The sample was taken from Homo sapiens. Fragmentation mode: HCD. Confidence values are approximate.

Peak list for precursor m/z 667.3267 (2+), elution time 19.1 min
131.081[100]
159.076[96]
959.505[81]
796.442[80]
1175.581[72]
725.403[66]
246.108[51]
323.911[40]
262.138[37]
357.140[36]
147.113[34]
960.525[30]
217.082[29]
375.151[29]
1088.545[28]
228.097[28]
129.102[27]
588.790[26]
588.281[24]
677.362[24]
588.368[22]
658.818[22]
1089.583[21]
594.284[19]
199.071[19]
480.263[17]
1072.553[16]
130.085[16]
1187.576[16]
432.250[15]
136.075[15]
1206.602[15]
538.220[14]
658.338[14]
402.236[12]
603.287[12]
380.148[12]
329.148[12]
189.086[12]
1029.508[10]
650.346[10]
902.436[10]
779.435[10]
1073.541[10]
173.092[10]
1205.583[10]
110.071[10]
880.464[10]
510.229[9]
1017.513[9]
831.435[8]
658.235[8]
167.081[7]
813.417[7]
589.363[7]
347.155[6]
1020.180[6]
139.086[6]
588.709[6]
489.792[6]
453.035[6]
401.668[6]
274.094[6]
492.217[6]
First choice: SASEYAHRGLDK (secure, 99%)
Molecular formula: C56H88N18O20
Backbone bonds with an ion: 8 of 11
From protein: Perilipin-3 (PLIN3, O60664)
Location: 91-102
Taxon: Homo sapiens
Observed mass: 1332.639 Da
Fragment annotation: 110.07 Imm-H | 129.10 y1-H2O | 130.09 y1-NH3 | 131.08 a2 | 136.08 Imm-Y | 147.11 y1 | 159.08 b2 | 189.09 internal SE-CO | 199.07 internal SE-H2O | 217.08 internal SE | 228.10 b3-H2O | 246.11 b3 | 262.14 y2 | 347.16 a4 | 357.14 b4-H2O | 375.15 b4 | 380.15 internal SEY | 432.25 y4 | 480.26 y8^2+ | 538.22 b5 | 594.28 b11^2+ | 658.82 p-NH3^2+ | 725.40 y6 | 796.44 y7 | 959.51 y8 | 1088.55 y9 | 1175.58 y10